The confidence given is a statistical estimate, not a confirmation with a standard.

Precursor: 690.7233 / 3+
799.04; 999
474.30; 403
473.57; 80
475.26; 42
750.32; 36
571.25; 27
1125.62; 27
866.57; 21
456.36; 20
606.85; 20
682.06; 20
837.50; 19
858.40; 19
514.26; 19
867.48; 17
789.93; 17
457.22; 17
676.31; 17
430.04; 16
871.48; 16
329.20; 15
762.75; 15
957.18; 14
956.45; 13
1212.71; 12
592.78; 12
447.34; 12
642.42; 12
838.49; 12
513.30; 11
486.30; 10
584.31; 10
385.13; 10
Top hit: [TMT6plex]-VLEAFRPAVPATDPTTR
How sure: 0.99
Elemental formula: C90[13C]4H153N24[15N]O27
Cleavages seen: 4 of 16
Precursor neutral mass: 2069.148 Da
Residues the ladder does not order: V1-E3, A4-R6, P7-V9, P10-D13, P14-R17
Peak identities: y4-H2O = 456.36 | b6++ = 473.57 | y4 = 474.30 | y4 isotope = 475.26 | b9++ = 606.85 | y14++ = 750.32 | b13++ = 799.04 | y11 = 1125.62

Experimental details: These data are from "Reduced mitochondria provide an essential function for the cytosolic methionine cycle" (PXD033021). The sample comes from Paratrimastix pyriformis. Recorded for this sample: material: cells; tmt channels: differential centrifugation subcellular fractions (LOPIT). The digesting enzyme was trypsin. The instrument in this experiment was Orbitrap Fusion; ions were fragmented by CID. Fragments were measured at unit resolution, so match them within 0.5 m/z.